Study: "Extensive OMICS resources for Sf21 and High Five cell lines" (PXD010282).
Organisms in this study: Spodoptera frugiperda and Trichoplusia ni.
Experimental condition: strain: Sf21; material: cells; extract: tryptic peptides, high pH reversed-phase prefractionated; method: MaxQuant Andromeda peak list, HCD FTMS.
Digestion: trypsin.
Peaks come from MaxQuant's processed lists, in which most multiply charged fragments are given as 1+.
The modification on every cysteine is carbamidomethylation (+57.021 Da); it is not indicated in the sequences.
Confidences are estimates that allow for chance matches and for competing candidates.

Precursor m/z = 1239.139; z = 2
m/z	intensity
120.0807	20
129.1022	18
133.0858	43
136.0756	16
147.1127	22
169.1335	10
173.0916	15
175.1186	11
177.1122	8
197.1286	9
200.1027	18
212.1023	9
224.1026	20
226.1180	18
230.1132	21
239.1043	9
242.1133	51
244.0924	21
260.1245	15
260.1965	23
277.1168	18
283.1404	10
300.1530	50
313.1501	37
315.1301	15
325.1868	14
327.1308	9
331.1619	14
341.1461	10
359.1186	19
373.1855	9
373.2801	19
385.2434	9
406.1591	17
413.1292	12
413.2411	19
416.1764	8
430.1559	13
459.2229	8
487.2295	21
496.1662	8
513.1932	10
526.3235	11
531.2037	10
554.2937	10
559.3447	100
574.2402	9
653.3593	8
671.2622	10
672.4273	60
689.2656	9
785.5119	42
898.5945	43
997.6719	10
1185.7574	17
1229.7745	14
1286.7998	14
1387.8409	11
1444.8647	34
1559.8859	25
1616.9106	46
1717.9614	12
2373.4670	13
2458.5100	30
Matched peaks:
| m/z | ion |
|---|---|
| 147.1127 | y1 +K |
| 260.1965 | y2 +L |
| 373.2801 | y3 +L |
| 559.3447 | y5 +GE |
| 672.4273 | y6 +I |
| 785.5119 | y7 +L |
| 898.5945 | y8 +L |
| 997.6719 | y9 +V |
| 1185.7574 | y11 +ST |
| 1286.7998 | y12 +T |
| 1387.8409 | y13 +T |
| 1444.8647 | y14 +G |
| 1559.8859 | y15 +D |
| 1616.9106 | y16 +G |
| 1717.9614 | y17 +T |
| 260.1245 | b3 +AST |
| 331.1619 | b4 +A |
| 459.2229 | b5 +Q |
| 574.2402 | b6 +D |
| 689.2656 | b7 +D |
| 129.1022 | y1-18 |
| 242.1133 | b3-18 |
| 313.1501 | b4-18 |
| 671.2622 | b7-18 |
| 173.0916 | internal-TA |
| 200.1027 | internal-AQ |
| 212.1023 | internal-ATG-18 |
| 230.1132 | internal-ATG |
| 244.0924 | internal-QD |
| 300.1530 | internal-IGE |
| 315.1301 | internal-AQD |
| 359.1186 | internal-QDD |
| 413.2411 | internal-LIGE |
| 416.1764 | internal-TAQD |
| 430.1559 | internal-AQDD |
ID: ASTAQDDATGDGTTSTVLLIGELLK 0.99
Elemental formula: C104H177N27O42; Monoisotopic mass: 2476.2544 Da; Share of listed intensity explained: 68%; Cleavages seen: 20 of 24; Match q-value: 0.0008; Observed mass: 2476.263 Da; Order not shown by the fragments: A1-T3, S15-T16, G21-E22